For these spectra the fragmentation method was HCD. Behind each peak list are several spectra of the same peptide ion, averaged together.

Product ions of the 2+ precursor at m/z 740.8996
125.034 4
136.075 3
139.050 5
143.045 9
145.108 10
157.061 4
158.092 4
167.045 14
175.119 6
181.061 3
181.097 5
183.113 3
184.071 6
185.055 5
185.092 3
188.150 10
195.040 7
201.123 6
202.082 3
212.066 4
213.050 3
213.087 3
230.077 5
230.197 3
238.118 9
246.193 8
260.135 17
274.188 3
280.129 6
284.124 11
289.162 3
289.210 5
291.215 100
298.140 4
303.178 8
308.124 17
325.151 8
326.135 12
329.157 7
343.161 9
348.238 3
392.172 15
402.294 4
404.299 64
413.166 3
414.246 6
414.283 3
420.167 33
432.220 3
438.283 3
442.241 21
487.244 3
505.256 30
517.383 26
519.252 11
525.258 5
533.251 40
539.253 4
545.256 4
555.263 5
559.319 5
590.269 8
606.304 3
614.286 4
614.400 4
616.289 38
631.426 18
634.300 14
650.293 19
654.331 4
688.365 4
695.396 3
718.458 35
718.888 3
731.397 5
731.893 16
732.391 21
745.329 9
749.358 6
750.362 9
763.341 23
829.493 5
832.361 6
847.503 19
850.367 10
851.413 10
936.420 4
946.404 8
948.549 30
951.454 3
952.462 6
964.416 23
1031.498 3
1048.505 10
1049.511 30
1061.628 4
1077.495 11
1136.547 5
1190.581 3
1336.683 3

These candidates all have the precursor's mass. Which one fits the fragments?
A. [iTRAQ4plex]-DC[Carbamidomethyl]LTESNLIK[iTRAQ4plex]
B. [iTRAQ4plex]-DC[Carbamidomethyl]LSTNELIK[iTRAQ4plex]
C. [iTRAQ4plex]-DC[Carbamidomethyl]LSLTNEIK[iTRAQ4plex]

Select A ([iTRAQ4plex]-DC[Carbamidomethyl]LTESNLIK[iTRAQ4plex]).

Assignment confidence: high, 99%
Annotated peaks:
| m/z | ion |
|---|---|
| 291.215 | y1 |
| 404.299 | y2 |
| 517.383 | y3 |
| 631.426 | y4 |
| 718.458 | y5 |
| 847.503 | y6 |
| 948.549 | y7 |
| 1061.628 | y8 |
| 260.135 | b1 |
| 420.167 | b2 |
| 533.251 | b3 |
| 634.300 | b4 |
| 763.341 | b5 |
| 850.367 | b6 |
| 964.416 | b7 |
| 1077.495 | b8 |
| 1190.581 | b9 |
| 274.188 | y1-17 |
| 614.400 | y4-17 |
| 829.493 | y6-18 |
| 616.289 | b4-18 |
| 745.329 | b5-18 |
| 832.361 | b6-18 |
| 946.404 | b7-18 |
| 392.172 | a2 |
| 505.256 | a3 |
| 606.304 | a4 |
| 936.420 | a7 |
| 1049.511 | a8 |
| 731.893 | precursor-18^2 |
| 732.391 | precursor-17^2 |
| 184.071 | int SN-18 |
| 202.082 | int SN |
| 145.108 | cleaved tag |